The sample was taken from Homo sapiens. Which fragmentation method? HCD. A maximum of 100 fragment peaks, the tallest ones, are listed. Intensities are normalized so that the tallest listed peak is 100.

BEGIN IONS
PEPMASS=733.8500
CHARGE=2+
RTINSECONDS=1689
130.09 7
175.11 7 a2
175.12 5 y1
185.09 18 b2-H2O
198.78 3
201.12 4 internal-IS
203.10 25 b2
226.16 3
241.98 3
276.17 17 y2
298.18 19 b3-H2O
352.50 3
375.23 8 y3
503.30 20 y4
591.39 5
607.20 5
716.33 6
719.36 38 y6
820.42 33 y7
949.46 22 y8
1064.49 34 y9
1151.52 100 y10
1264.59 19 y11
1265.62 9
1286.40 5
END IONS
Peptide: TTISDETSEQVTR
Confidence in the match: 99%
Other possibilities: none
PTMs: none | Chemical formula: C58H99N17O27 | Monoisotopic mass: 1465.6896 Da | Backbone bonds with an ion: 10 of 12